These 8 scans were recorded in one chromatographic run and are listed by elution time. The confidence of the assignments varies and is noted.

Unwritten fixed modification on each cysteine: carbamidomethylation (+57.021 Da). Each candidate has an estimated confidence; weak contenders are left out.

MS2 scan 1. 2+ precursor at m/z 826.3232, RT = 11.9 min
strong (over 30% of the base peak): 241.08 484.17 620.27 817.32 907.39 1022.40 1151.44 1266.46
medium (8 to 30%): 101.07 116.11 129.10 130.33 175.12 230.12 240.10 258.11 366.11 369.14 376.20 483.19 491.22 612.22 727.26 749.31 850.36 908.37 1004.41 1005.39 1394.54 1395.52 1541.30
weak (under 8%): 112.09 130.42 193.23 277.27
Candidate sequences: {"QEQDEDGTEEDNSR": "secure"}
Formula: C61H94N20O34
Order not fixed by the main ion series: Q1-E2, N12-S13
Fragment matches: a1 at 101.07 | R-NH3 immonium at 112.09 | y1 at 175.12 | a2 at 230.12 | b2-H2O at 240.10 | b2-NH3 at 241.08 | b2 at 258.11 | b3-NH3 at 369.14 | y3 at 376.20 | b4-H2O at 483.19 | b4-NH3 at 484.17 | y4 at 491.22 | y5 at 620.27 | b6-H2O at 727.26 | y6 at 749.31 | prec-H2O 2+ at 817.32 | y7 at 850.36 | y8 at 907.39 | y9-H2O at 1004.41 | y9-NH3 at 1005.39 | y9 at 1022.40 | y10 at 1151.44 | y11 at 1266.46 | y12 at 1394.54

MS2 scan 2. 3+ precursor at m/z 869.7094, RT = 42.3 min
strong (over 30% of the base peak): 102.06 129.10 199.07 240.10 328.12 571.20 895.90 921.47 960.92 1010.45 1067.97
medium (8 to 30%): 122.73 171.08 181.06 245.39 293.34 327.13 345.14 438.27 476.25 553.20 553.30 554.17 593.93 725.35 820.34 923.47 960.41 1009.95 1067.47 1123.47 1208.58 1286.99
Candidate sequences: {"ESEQDVEDSQN[Deamidated]HTGEPVGDDYKK": "uncertain", "ESEQDVEDSQ[Deamidated]NHTGEPVGDDYKK": "outside chance"}
Same sequence; the site is what is uncertain.
Fragment matches (best match): a1 at 102.06 | y1-H2O at 129.10 | b2-H2O at 199.07 | b3-H2O at 328.12 | y3 at 438.27 | y4 at 553.30 | b5-H2O at 571.20 | y6 at 725.35 | y16 2+ at 895.90 | y8 at 921.47 | y17 2+ at 960.41 | y17 2+ M+1 at 960.92 | y18 2+ at 1009.95 | y19 2+ at 1067.47 | y11 at 1208.58

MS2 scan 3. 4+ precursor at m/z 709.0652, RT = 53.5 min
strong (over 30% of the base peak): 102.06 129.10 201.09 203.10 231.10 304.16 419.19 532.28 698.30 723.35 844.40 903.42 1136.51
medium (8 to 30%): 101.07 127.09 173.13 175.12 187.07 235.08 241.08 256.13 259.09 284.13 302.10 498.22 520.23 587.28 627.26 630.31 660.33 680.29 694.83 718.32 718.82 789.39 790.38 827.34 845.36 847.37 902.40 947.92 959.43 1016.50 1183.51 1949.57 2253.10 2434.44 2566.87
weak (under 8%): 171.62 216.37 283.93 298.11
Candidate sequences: {"EEKEEAEADDGGQGEDKINEQIDER": "secure"}
Formula: C112H177N33O53
Order not fixed by the main ion series: K3-E7, G11-Q13, G14-E15, D16-K17
Fragment matches: Q immonium at 101.07 | a1 at 102.06 | y1 at 175.12 | internal AD at 187.07 | internal EA at 201.09 | a2 at 231.10 | b2-H2O at 241.08 | b2 at 259.09 | internal ADD at 302.10 | y2 at 304.16 | y3 at 419.19 | b4-H2O at 498.22 | y4 at 532.28 | b5-H2O at 627.26 | y10 2+ at 630.31 | y5 at 660.33 | b6-H2O at 698.30 | y12 2+ at 723.35 | y6 at 789.39 | b7-H2O at 827.34 | y15 2+ at 844.40 | b7 at 845.36 | y7 at 903.42 | y17 2+ at 959.43 | y8 at 1016.50

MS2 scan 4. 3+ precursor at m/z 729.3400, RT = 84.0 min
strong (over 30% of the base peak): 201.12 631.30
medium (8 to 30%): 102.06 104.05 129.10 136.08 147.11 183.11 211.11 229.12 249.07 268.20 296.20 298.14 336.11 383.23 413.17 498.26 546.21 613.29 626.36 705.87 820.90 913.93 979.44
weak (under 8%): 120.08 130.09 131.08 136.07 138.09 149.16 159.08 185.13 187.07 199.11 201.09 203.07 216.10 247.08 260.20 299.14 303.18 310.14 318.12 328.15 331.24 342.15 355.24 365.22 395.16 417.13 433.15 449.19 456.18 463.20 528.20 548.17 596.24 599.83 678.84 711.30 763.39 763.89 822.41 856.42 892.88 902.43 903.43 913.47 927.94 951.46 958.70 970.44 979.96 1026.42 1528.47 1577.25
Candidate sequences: {"EVMN[Deamidated]ADDPDLQRPDEEAIK": "secure"}
Formula: C90H144N24O37S
Order not fixed by the main ion series: E1-V2, P8-D9, L10-E16
Fragment matches: a1 at 102.06 | M immonium at 104.05 | y1-H2O at 129.10 | y1-NH3 at 130.09 | y1 at 147.11 | a2 at 201.12 | b2-H2O at 211.11 | b2 at 229.12 | y2 at 260.20 | internal MN[Deamidated]A at 318.12 | y3 at 331.24 | b3-H2O at 342.15 | internal N[Deamidated]ADD at 417.13 | y10 2+ at 599.83 | y12 2+ at 705.87 | y13 2+ at 763.39 | y14 2+ at 820.90 | y15 2+ at 856.42 | y16 2+ at 913.93 | y17-H2O 2+ at 970.44 | y17 2+ at 979.44

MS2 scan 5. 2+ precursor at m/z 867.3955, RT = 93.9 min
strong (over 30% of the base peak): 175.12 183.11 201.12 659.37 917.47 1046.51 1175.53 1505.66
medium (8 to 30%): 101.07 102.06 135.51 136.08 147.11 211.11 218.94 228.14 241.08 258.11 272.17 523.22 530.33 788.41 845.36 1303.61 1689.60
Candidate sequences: {"EVN[Deamidated]SQEEEEEELLR": "secure"}
Formula: C70H112N18O33
Order not fixed by the main ion series: E1-V2, N3-S4, E11-L13
Fragment matches: Q immonium at 101.07 | a1 at 102.06 | y1 at 175.12 | a2 at 201.12 | b2-H2O at 211.11 | internal QE at 258.11 | y4 at 530.33 | y5 at 659.37 | y6 at 788.41 | y7 at 917.47 | y8 at 1046.51 | y9 at 1175.53 | y10 at 1303.61 | y12 at 1505.66

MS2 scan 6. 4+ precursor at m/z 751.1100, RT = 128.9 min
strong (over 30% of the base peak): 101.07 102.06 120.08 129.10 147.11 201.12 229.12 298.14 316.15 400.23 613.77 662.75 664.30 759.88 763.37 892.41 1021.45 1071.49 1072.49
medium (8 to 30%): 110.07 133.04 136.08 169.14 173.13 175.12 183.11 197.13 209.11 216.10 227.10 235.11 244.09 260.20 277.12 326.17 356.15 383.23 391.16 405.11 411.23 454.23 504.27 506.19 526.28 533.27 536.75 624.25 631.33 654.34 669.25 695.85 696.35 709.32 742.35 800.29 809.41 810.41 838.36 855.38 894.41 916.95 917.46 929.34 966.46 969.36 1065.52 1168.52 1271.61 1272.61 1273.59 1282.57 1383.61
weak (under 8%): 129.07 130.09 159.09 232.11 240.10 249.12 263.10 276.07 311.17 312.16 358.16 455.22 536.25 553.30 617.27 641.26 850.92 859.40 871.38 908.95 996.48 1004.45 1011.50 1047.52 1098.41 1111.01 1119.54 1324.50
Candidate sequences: {"HALEEEEKVPVEQVTNFEEVCDEIK with an M+1 precursor": "favoured", "HALEEEEKVPVEQVTN[Deamidated]FEEVCDEIK": "outside chance"}
Either deamidation, or the instrument picked a heavier isotope.
Fragment matches (best match): Q immonium at 101.07 | E immonium at 102.06 | H immonium at 110.07 | F immonium at 120.08 | y1-H2O at 129.10 | y1-NH3 at 130.09 | C(cam) immonium at 133.04 | y1 at 147.11 | b2 at 209.11 | y2 at 260.20 | internal PVE at 326.17 | internal EEV at 358.16 | internal NFE at 391.16 | internal CDE at 405.11 | y4 at 504.27 | b9 2+ at 533.27 | internal PVEQV at 553.30 | b11 2+ at 631.33 | y5 at 664.30 | b12 2+ at 695.85 | b12 2+ M+1 at 696.35 | b6 at 709.32 | b13 2+ at 759.88 | y6 at 763.37 | b14 2+ at 809.41 | b7 at 838.36 | y7 at 892.41 | b16 2+ at 916.95 | b16 2+ M+1 at 917.46 | b8 at 966.46 | y8 at 1021.45 | b9-H2O at 1047.52 | b9 at 1065.52 | b19-NH3 2+ at 1111.01 | b19 2+ at 1119.54 | y9 at 1168.52 | y10 at 1282.57 | y11 at 1383.61

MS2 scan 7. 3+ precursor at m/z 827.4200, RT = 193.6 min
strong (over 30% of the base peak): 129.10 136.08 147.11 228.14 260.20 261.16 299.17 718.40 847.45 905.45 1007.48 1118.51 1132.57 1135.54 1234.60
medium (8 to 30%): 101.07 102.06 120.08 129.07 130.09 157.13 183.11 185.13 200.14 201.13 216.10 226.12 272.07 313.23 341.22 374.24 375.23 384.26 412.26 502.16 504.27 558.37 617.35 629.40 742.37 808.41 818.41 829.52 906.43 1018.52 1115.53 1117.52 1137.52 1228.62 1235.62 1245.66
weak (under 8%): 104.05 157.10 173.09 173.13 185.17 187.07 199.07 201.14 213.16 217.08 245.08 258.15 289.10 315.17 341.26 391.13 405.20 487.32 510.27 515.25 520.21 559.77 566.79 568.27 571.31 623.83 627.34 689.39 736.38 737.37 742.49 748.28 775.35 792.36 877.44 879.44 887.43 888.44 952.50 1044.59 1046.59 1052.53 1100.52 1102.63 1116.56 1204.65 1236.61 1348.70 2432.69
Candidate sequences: {"AGVLSQADYLNLVQCETLEDLK with an M+1 precursor": "probable"}
Formula: C107H175N27O38S
Order not fixed by the main ion series: A1-G2, S5-A7
Fragment matches: a2 at 101.07 | E immonium at 102.06 | b2 at 129.07 | y1-H2O at 129.10 | y1-NH3 at 130.09 | Y immonium at 136.08 | y1 at 147.11 | internal GV at 157.10 | internal LS-CO at 173.13 | internal LS-H2O at 183.11 | internal VL-CO at 185.17 | internal AD at 187.07 | a3 at 200.14 | internal LS at 201.13 | a3 M+1 at 201.14 | internal VL at 213.16 | internal SQ at 216.10 | internal ED-CO at 217.08 | b3 at 228.14 | internal ED at 245.08 | y2 at 260.20 | internal QC at 289.10 | a4 at 313.23 | b4 at 341.22 | y3 at 375.23 | y4 at 504.27 | y9 2+ at 568.27 | y5 at 617.35 | b7 at 627.34 | y6 at 718.40 | b8 at 742.37 | y7 at 847.45 | b9-H2O at 887.43 | b9-H2O M+1 at 888.44 | b9 at 905.45 | y8 at 1007.48 | b10 at 1018.52 | b11-NH3 at 1115.53 | y9-H2O at 1117.52 | y9-NH3 at 1118.51 | b11 at 1132.57 | y9 at 1135.54 | b12-NH3 at 1228.62 | y10 at 1234.60 | b12 at 1245.66

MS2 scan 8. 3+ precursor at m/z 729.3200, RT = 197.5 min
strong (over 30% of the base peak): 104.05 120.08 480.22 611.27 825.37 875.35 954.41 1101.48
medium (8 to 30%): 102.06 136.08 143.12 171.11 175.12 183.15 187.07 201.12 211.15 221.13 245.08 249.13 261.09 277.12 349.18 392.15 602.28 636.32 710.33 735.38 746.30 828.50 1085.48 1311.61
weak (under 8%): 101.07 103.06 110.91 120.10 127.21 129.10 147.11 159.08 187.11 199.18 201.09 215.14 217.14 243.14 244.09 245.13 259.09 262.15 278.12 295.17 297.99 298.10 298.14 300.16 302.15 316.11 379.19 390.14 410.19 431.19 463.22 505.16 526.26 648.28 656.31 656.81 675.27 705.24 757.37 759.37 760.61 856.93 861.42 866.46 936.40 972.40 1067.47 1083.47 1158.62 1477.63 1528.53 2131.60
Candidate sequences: {"GLMEEDAEPIFEDVMMSSR": "probable"}
Formula: C91H144N22O34S3
Order not fixed by the main ion series: G1-L2, E5-D6
Fragment matches: E immonium at 102.06 | M immonium at 104.05 | F immonium at 120.08 | a2 at 143.12 | internal DA-CO at 159.08 | b2 at 171.11 | y1 at 175.12 | internal PI-CO at 183.15 | internal DA at 187.07 | internal AE at 201.09 | internal PI at 211.15 | internal ED at 245.08 | y2-NH3 at 245.13 | internal FE-CO at 249.13 | internal EE at 259.09 | internal ME at 261.09 | y2 at 262.15 | internal FE at 277.12 | internal EDA-H2O at 298.10 | internal AEP at 298.14 | b3 at 302.15 | internal EDA at 316.11 | y3 at 349.18 | internal MEE at 390.14 | internal FED at 392.15 | b4 at 431.19 | y4 at 480.22 | internal MEED at 505.16 | internal PIFED at 602.28 | y5 at 611.27 | y11 2+ at 656.31 | y11 2+ M+1 at 656.81 | b6 at 675.27 | y6 at 710.33 | b7 at 746.30 | y7 at 825.37 | b8 at 875.35 | y8-H2O at 936.40 | y8 at 954.41 | b9 at 972.40 | b10-H2O at 1067.47 | y9-H2O at 1083.47 | b10 at 1085.48 | y9 at 1101.48 | y11 at 1311.61

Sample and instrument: This one is from Homo sapiens. Sample conditions: strain: HMEC; material: cell line. The digesting enzyme was trypsin. Fragmentation type: HCD.